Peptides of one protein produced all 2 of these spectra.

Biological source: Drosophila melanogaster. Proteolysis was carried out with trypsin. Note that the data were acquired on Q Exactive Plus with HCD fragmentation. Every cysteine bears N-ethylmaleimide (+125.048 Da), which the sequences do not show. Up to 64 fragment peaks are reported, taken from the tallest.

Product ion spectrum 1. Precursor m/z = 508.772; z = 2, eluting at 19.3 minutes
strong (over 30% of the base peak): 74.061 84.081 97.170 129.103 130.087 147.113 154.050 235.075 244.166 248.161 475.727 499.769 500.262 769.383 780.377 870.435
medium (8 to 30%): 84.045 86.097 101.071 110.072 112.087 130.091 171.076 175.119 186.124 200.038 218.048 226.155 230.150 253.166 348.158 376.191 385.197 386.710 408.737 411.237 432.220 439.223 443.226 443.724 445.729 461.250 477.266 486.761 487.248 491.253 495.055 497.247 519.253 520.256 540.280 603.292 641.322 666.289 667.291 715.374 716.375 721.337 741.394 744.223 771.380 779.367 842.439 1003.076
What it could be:
#1 [+26.0157]-IRDETQTK - 0.85
#2 something unlisted - 0.15
Peak labels: y1-H2O (129.103); y1 (147.113); precursor-NH3²⁺ (500.262); y2 (248.161); b6 (769.383); immonium K-NH3 (84.081); y1-NH3 (130.087); precursor-H2O²⁺ (499.769); immonium T (74.061); b7 (870.435); immonium L/I (86.097); immonium E-H2O (84.045); immonium Q (101.071); b4 (540.280); y4 (477.266); b6-H2O²⁺ (376.191); a7 (842.439); y2-H2O (230.150); y6 (721.337); b6²⁺ (385.197); a6 (741.394); y7²⁺ (439.223); immonium R-NH3 (112.087); b3 (411.237); b5 (641.322)

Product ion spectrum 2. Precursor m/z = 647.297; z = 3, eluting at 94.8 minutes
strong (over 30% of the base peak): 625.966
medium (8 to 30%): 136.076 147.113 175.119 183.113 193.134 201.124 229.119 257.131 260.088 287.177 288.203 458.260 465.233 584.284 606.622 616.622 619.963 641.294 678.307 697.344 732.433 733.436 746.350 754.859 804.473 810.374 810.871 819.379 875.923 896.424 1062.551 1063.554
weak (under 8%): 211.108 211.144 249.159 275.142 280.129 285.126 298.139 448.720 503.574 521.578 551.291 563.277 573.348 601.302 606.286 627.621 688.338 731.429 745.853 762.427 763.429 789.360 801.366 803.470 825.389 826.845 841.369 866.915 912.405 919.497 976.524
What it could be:
#1 [+42.0106]-M[+15.9949]IEDYEADRADRELR - 0.90
Peak labels: precursor-CH4SO³⁺ (625.966); precursor-H2O³⁺ (641.294); y13²⁺ (819.379); y13-NH3²⁺ (810.871); y2 (288.203); y7²⁺ (458.260); y13-H2O²⁺ (810.374); immonium Y (136.076); y14²⁺ (875.923); y4²⁺ (287.177); y1 (175.119); y12-NH3²⁺ (746.350); y11²⁺ (697.344); y14³⁺ (584.284); y12²⁺ (754.859); b2-H2O (285.126); a2 (275.142); y14-H2O²⁺ (866.915); y12³⁺ (503.574); y12-H2O²⁺ (745.853); y11-H2O²⁺ (688.338); y4 (573.348); b13²⁺ (826.845); y9²⁺ (551.291)

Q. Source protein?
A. Drosophila dodeca-satellite protein 1 (Dp1, Q9U982).

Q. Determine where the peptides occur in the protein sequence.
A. IRDETQTK (622-629), MIEDYEADRADRELR (1058-1072).

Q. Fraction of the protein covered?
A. Coverage by residue: 23 of 1301 (2%).